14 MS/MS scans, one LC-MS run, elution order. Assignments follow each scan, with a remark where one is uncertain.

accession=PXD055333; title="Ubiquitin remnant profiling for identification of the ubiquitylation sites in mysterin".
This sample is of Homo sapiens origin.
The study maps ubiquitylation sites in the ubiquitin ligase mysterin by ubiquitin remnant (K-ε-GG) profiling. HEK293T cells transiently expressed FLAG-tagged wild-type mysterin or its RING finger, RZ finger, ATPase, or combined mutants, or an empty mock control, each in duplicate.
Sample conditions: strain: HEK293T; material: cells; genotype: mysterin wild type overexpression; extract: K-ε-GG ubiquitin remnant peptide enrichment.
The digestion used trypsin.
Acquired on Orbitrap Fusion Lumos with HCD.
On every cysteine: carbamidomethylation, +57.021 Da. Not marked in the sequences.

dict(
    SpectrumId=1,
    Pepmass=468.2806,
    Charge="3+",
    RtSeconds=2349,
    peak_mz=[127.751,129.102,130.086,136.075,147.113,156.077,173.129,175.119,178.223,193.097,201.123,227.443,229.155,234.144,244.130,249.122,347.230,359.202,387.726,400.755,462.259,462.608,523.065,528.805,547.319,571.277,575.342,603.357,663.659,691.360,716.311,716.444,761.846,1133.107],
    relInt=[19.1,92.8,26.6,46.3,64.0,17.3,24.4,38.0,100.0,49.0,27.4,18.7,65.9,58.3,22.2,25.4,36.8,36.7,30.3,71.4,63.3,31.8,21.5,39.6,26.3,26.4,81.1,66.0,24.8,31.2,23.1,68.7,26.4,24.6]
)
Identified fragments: 147.113 y1; 234.144 y2; 347.230 y3; 462.259 y4; 575.342 y5; 129.102 b2++; 528.805 b8++; 130.086 y1-NH3; 462.608 parent-NH3+++
Ranking:
#1 KKK[GG]ESILDLSK [0.40]
#2 K[GG]KKESILDLSK [0.35]
#3 KK[GG]KESILDLSK [0.20]
The doubt is over which residue is modified.

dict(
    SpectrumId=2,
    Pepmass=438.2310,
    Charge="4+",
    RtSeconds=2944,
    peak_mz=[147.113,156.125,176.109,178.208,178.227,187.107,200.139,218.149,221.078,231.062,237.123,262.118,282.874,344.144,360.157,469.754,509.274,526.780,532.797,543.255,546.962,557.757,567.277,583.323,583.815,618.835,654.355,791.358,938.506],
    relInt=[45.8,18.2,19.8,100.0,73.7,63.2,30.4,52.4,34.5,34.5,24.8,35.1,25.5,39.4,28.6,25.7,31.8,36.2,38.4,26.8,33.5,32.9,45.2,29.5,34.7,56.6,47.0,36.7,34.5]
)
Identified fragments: 147.113 y1; 218.149 y2; 567.277 y5; 526.780 y8++; 583.323 y9++; 618.835 y10++; 654.355 y11++; 344.144 b3; 200.139 y2-H2O; 583.815 b10-NH3++
Ranking:
#1 IDDVAALDK[GG]KGYEAK [0.65]
#2 IDDVAALDKK[GG]GYEAK [0.35]
The doubt is over which residue is modified.

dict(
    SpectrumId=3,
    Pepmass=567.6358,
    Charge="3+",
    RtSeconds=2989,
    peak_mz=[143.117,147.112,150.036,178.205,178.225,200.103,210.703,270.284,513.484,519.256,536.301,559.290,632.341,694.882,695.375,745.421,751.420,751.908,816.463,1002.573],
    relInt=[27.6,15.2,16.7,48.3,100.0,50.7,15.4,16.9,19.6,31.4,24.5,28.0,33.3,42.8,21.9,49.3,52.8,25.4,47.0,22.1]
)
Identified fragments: 519.256 y4; 632.341 y5; 745.421 y6; 816.463 y7; 200.103 b2
Ranking:
#1 QASEK[GG]QVALLTNER [0.90]

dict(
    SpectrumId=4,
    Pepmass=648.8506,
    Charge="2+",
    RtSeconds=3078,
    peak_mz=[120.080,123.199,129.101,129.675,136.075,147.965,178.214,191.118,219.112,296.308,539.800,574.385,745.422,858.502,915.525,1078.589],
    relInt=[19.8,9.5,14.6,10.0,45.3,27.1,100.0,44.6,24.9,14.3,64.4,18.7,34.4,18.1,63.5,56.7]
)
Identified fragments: 745.422 y5; 858.502 y6; 915.525 y7; 1078.589 y8; 539.800 y8++; 219.112 b2; 129.101 y1-H2O; 191.118 a2; 120.080 imm(F); 136.075 imm(Y)
Ranking:
#1 AFYGLK[GG]QVEK [0.85]
#2 other [0.15]

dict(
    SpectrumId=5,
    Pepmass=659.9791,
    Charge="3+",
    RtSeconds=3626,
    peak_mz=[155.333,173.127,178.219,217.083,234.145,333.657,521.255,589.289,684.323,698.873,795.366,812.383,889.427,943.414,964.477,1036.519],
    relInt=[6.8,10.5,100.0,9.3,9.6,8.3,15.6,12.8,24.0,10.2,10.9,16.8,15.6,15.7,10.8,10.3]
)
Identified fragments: 234.145 y2; 521.255 y5; 684.323 y6; 812.383 y7; 943.414 y8; 964.477 b7; 333.657 y6-H2O++; 795.366 y7-NH3; 589.289 b5-H2O; 217.083 internal SE
Ranking:
#1 KDSLYK[GG]DAMQYASESK [0.70]
#2 K[GG]DSLYKDAMQYASESK [0.20]
The doubt is over which residue is modified.

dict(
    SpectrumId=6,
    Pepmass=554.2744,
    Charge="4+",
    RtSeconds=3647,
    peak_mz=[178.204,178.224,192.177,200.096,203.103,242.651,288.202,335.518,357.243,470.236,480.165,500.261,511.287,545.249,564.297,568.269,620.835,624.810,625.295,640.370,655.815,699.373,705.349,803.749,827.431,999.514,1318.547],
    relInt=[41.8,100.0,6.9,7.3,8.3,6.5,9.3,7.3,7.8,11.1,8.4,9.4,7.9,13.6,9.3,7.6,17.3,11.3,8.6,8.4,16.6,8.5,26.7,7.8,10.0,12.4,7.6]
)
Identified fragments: 288.202 y2; 827.431 y5; 999.514 y7; 500.261 y7++; 564.297 y8++; 620.835 y9++
Ranking:
#1 ALNEACESVIQTACK[GG]HIR [0.90]

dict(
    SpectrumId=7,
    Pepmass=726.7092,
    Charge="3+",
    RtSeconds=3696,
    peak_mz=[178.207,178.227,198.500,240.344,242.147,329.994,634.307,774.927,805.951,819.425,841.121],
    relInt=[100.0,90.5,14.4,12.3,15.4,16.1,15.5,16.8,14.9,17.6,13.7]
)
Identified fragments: 634.307 y4; 242.147 b2
Ranking:
#1 IQQLHPANAK[GG]TVEWDWK [0.55]
#2 other [0.45]

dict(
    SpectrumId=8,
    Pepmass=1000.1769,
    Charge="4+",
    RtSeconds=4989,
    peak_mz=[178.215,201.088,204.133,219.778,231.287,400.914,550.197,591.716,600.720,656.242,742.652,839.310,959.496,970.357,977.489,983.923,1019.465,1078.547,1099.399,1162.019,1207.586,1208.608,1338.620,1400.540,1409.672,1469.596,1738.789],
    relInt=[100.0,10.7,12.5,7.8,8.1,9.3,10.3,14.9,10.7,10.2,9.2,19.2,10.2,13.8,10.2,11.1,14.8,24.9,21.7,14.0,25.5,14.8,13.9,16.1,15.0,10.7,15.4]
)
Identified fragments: 204.133 y2; 977.489 y8; 1078.547 y9; 1207.586 y10; 1338.620 y11; 1409.672 y12; 1738.789 y15; 1019.465 y18++; 1162.019 y21++; 201.088 b2; 839.310 b8; 970.357 b9; 1099.399 b10; 550.197 b10++; 600.720 b11++; 1400.540 b13; 959.496 y8-H2O; 591.716 b11-H2O++; 656.242 b12-H2O++
Ranking:
#1 AEDGHEEAMETEASTSGEVAEVAEEAMETESSEK[GG]VGK [0.90]

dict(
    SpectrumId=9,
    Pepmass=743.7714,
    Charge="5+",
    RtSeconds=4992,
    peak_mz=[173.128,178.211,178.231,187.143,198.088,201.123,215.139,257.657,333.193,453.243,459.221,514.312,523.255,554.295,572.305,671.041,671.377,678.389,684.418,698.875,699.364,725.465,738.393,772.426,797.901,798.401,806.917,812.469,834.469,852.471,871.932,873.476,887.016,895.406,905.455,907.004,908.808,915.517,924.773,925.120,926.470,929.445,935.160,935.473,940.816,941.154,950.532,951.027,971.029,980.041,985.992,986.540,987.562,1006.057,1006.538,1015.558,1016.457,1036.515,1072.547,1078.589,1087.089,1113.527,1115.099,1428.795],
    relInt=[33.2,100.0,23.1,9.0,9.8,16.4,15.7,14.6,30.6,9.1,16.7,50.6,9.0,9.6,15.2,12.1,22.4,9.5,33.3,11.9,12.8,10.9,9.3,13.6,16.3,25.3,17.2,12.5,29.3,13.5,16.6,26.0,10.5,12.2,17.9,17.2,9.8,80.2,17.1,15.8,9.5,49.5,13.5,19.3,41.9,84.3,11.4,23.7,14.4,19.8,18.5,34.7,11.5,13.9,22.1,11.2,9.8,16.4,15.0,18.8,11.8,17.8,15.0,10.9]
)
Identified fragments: 333.193 y2; 1113.527 y9; 698.875 y12++; 871.932 y15++; 929.445 y16++; 985.992 y17++; 1036.515 y18++; 940.816 y24+++; 459.221 b5; 572.305 b6; 895.406 b8; 797.901 y14-NH3++; 554.295 b6-H2O; 798.401 y14-NH3++ isotope; 941.154 y24+++ isotope
Ranking:
#1 TTANAIYCPPK[GG]LQATLDMQSGIIHAAEEKDWK [0.90]

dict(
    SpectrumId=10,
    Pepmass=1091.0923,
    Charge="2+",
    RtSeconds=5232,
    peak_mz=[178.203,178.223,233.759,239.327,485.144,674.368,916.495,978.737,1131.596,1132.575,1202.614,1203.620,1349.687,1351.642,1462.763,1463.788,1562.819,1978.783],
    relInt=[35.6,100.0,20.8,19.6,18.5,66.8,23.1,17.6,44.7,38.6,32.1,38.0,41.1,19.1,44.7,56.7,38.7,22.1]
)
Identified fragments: 674.368 y6; 916.495 y8; 1131.596 y10; 1202.614 y11; 1349.687 y12; 1462.763 y13; 1203.620 y11 isotope
Ranking:
#1 YTIK[GG]VLFASQEIPASPFR [0.90]

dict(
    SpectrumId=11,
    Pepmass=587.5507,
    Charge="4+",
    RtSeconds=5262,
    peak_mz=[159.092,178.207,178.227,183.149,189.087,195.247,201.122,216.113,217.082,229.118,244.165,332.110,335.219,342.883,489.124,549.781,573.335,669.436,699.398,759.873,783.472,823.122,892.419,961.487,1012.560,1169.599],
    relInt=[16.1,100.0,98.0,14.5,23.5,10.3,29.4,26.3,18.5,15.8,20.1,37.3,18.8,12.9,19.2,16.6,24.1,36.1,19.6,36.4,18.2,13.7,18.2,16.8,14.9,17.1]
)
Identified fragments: 244.165 y2; 669.436 y6; 335.219 y6++; 1012.560 y9; 217.082 b2; 332.110 b3; 189.087 a2; 159.092 imm(W)
Ranking:
#1 SEDISK[GG]FDWLDLDPLSKPK [0.75]
#2 SEDISKFDWLDLDPLSK[GG]PK [0.15]
The doubt is over which residue is modified.

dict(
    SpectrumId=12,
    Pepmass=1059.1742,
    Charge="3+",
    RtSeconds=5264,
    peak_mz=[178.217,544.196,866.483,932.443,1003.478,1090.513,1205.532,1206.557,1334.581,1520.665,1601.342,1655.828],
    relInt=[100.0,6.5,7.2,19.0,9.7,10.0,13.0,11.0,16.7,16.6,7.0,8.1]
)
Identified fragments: 932.443 y8; 1003.478 y9; 1090.513 y10; 1205.532 y11; 1334.581 y12; 1520.665 y13
Ranking:
#1 TAQTILEK[GG]EAEDVIWEDSASENQEGLR [0.60]
#2 other [0.40]

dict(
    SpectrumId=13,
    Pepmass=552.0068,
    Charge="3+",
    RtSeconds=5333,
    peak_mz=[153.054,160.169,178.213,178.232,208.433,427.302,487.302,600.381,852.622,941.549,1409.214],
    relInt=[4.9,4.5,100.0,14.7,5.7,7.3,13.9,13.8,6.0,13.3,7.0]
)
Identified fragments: 487.302 y4; 600.381 y5; 941.549 b7; 427.302 a3
Ranking:
#1 LVK[GG]FLPEILALQR [0.90]

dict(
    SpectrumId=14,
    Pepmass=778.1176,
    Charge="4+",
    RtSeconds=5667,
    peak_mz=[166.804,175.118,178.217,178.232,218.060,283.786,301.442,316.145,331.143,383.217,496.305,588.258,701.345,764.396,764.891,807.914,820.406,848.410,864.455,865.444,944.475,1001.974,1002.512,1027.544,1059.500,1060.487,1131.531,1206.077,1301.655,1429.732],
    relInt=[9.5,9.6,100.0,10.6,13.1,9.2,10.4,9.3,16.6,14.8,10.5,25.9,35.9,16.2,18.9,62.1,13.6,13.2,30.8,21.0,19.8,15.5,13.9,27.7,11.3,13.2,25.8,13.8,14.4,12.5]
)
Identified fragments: 175.118 y1; 383.217 y3; 496.305 y4; 1027.544 y8; 764.396 y12++; 807.914 y13++; 864.455 y14++; 944.475 y15++; 1001.974 y16++; 1059.500 y17++; 1131.531 y19++; 218.060 b2; 331.143 b3; 588.258 b5; 701.345 b6; 848.410 b7; 764.891 y12++ isotope
Ranking:
#1 CGIWALFGSDDCLSVQCLSAMK[GG]IAHR [0.99]